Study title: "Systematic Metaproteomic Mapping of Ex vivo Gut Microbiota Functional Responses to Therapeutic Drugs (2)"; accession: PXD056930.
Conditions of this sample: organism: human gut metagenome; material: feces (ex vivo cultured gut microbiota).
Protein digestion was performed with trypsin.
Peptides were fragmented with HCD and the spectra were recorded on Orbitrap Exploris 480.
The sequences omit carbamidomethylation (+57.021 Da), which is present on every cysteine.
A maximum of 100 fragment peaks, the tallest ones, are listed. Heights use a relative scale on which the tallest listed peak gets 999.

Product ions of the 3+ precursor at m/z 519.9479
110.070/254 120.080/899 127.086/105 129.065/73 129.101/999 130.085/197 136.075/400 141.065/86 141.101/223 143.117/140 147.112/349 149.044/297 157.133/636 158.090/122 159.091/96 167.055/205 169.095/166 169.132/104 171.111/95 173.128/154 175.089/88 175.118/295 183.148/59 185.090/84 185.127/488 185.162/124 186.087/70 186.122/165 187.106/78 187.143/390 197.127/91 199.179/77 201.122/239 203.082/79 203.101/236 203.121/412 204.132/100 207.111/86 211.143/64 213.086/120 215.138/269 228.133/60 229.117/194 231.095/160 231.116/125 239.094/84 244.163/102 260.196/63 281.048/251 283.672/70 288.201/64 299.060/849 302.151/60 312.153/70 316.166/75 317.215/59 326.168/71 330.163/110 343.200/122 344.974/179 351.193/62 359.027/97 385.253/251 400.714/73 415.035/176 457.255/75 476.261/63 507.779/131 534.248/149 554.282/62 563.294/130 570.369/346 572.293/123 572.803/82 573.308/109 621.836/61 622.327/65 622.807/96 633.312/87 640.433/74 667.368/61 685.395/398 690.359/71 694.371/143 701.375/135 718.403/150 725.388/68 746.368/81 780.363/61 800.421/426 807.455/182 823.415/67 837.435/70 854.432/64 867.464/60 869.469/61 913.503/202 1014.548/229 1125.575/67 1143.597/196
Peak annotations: 175.12 = y1 +R | 288.20 = y2 +I | 385.25 = y3 +P | 570.37 = y5 +GK | 685.40 = y6 +N[Deamidated] | 343.20 = y6(2+) | 800.42 = y7 +D | 400.71 = y7(2+) | 913.50 = y8 +L | 457.26 = y8(2+) | 1014.55 = y9 +T | 507.78 = y9(2+) | 1143.60 = y10 +E | 621.84 = y11(2+) +V | 185.13 = b2 +LA | 316.17 = b3 +M | 158.09 = y1-17 | 1125.58 = y10-18 | 563.29 = y10-18(2+) | 157.13 = a2 | 302.15 = int AMV | 312.15 = int VET-18 | 330.16 = int VET
Match: LAMVETLDN[Deamidated]GKPIR
Confidence: 99%
Modified residues: deamidation on N9
Precursor error: -0.9 ppm
Intensity explained: 27%
Cleavages seen: 11 of 13
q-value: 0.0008
Residues whose order the peaks leave open: L1-A2, G10-K11